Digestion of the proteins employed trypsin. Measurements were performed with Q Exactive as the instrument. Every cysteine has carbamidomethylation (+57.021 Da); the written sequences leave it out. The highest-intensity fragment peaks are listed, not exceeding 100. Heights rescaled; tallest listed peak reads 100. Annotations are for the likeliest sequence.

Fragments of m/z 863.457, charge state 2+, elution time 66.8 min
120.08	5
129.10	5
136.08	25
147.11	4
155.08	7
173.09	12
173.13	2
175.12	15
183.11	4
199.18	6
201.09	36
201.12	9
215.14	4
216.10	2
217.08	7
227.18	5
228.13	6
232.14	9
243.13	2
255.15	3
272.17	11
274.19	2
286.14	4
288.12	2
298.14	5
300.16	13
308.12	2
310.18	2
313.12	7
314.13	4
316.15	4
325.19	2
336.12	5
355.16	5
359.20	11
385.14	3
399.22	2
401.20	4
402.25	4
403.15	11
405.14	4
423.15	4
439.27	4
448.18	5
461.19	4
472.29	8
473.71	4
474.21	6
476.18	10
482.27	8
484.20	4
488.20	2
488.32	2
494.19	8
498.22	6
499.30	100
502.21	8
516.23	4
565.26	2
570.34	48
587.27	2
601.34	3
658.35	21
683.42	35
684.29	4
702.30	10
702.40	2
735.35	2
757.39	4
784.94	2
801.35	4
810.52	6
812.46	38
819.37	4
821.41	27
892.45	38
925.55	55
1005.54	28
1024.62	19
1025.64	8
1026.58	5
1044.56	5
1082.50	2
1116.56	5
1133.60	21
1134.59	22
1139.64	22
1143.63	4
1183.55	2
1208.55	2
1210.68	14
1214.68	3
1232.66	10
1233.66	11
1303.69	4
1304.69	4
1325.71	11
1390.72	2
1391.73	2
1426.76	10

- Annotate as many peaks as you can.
  499.30 -> y5, 925.55 -> y9, 570.34 -> y6, 812.46 -> y8, 201.09 -> b2, 683.42 -> y7, 1139.64 -> y11, 1024.62 -> y10, 175.12 -> y1, 1210.68 -> y12, 300.16 -> b3, 173.09 -> a2, 403.15 -> internal TDAD, 1325.71 -> y13, 1426.76 -> y14, 702.30 -> b7, 232.14 -> y2, 201.12 -> internal VT, 482.27 -> y5-NH3, 1025.64 -> y10 isotope, 155.08 -> internal PG, 217.08 -> internal TD, 498.22 -> b5-H2O, 228.13 -> internal GLG, 298.14 -> internal VTD-H2O, 402.25 -> y4, 286.14 -> internal ADV, 516.23 -> b5, 401.20 -> b4, 684.29 -> b7-H2O, 316.15 -> internal VTD, 183.11 -> internal VT-H2O, 215.14 -> internal LE-CO, 243.13 -> internal LE, 288.12 -> internal TDA, 399.22 -> internal ADVL, 173.13 -> internal VT-CO, 587.27 -> b6, 325.19 -> internal PGLG

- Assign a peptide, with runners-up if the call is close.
    AEVTDADVLELAPGLGR, probability 99%
Probable co-eluting peptide: DGYSAVQLAYGEISPR [z=2] - 272.17 -> y2, 336.12 -> b3, 359.20 -> y3, 423.15 -> b4, 472.29 -> y4, 494.19 -> b5, 658.35 -> y6, 821.41 -> y7, 892.45 -> y8, 1005.54 -> y9, 1133.60 -> y10, 1232.66 -> y11, 1303.69 -> y12, 1390.72 -> y13